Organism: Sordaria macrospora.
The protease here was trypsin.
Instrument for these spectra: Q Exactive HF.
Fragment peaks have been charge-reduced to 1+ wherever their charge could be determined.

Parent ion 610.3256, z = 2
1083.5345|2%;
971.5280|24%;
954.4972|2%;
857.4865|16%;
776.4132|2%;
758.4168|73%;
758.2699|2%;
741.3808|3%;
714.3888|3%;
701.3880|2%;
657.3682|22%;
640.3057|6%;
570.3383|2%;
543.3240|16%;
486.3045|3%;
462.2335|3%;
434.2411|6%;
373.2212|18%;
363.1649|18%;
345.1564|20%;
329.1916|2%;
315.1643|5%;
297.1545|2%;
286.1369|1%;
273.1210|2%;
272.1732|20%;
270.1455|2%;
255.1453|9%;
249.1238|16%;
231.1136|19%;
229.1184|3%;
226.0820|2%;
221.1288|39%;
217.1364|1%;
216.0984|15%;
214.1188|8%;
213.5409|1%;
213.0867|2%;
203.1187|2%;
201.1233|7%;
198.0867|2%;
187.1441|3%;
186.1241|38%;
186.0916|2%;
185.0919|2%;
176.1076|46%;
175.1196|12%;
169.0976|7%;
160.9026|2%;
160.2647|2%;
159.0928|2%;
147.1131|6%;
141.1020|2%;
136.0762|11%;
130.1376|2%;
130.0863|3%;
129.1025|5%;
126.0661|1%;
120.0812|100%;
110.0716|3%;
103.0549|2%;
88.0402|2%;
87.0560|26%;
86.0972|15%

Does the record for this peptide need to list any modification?
No, there is none to report.

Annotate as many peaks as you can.
175.1196 y1 +R, 272.1732 y2 +P, 373.2212 y3 +T, 486.3045 y4 +I, 543.3240 y5 +G, 657.3682 y6 +N, 329.1916 y6++, 758.4168 y7 +T, 857.4865 y8 +V, 971.5280 y9 +N, 249.1238 b2 +FT, 363.1649 b3 +N, 462.2335 b4 +V, 255.1453 y2-NH3, 741.3808 y7-NH3, 954.4972 y9-NH3, 231.1136 b2-H2O, 345.1564 b3-H2O, 221.1288 a2, 434.2411 a4, 186.1241 int NV-CO, 198.0867 int TN-H2O, 201.1233 int VT, 214.1188 int NV, 216.0984 int TN, 273.1210 int TNG, 297.1545 int TNV-H2O, 315.1643 int TNV, 86.0972 imm L/I, 87.0560 imm N, 120.0812 imm F

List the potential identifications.
1. FTNVTNGITPR (secure, 99%)

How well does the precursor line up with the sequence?
The computed m/z is 610.3251; the error is therefore +0.8 ppm.

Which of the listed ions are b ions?
b2, b3 and b4.

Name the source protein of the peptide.
Alpha-1,4 glucan phosphorylase (SMACR_09126, A0A8S8ZGG3), residues 530 to 540.